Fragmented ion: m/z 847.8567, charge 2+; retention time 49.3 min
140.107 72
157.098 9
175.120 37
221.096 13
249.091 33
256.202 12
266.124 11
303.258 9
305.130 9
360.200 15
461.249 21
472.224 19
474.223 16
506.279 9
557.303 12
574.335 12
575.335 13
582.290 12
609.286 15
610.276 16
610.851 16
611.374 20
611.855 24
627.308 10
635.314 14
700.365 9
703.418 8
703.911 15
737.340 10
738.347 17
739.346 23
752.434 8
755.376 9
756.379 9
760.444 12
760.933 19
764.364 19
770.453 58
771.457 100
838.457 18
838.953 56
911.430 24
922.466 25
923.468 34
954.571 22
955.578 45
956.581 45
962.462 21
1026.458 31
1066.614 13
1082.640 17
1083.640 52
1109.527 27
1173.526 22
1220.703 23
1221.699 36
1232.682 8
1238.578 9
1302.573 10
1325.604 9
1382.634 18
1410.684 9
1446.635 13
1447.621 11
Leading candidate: M(+15.99)TGSEFDFEEMK(+72.02)R - 75%
Precursor neutral mass: 1693.699 Da
Peak identities: 175.120 -> y1; 506.279 -> y3; 635.314 -> y4; 764.364 -> y5; 911.430 -> y6; 1026.458 -> y7; 1173.526 -> y8; 1302.573 -> y9; 1446.635 -> y11; 249.091 -> b2; 221.096 -> a2

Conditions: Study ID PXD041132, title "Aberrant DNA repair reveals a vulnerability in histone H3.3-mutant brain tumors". The sample originates from Homo sapiens. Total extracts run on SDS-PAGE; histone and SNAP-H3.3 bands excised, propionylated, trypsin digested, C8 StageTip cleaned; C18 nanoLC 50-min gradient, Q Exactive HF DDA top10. Recorded for this sample: strain: U2OS; material: cells (histone gel bands from total extract). Peptides were produced with trypsin as the protease. Setup: Q Exactive HF, HCD.